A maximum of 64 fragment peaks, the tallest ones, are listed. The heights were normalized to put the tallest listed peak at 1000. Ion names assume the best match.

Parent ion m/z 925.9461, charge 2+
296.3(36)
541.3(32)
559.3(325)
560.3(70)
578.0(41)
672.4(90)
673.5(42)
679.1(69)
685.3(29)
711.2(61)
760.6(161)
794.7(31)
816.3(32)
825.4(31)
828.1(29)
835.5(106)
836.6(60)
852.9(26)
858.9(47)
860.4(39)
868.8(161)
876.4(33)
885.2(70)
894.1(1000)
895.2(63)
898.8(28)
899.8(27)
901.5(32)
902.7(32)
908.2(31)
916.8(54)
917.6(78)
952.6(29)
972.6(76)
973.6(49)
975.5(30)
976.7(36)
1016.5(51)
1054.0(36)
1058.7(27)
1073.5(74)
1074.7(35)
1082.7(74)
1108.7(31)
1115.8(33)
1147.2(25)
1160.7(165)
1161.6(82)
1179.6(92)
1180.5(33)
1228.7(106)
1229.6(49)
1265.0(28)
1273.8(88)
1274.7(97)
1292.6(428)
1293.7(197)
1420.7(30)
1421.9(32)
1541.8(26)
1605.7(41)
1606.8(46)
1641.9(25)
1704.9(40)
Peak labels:
541.3  y5-H2O
559.3  y5
672.4  y6
760.6  y13++
835.5  y7
836.6  y7 isotope
868.8  y15++
972.6  y8
973.6  y8 isotope
1016.5  b9
1073.5  y9
1074.7  y9 isotope
1160.7  y10
1179.6  b10
1180.5  b10 isotope
1273.8  y11
1274.7  b11-H2O
1292.6  b11
1293.7  b11 isotope
1420.7  y12
1421.9  y12 isotope
1605.7  b14
1606.8  b14 isotope
1704.9  b15
Match: DSEVM(ox)LSTHYLPSEVK (99%)
Modifications: oxidation on M5
Theoretical neutral mass: 1849.8768 Da
Matched intensity: 49%
Bond coverage: 12 of 15
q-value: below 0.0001
Stretches of unproven order: S2-E3, P12-E14

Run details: Species in the dataset: Bathymodiolus thermophilus and Bathymodiolus azoricus. Sample conditions: material: gill tissue. Digestion enzyme: trypsin. Expect fragment mass errors of up to 0.5 m/z.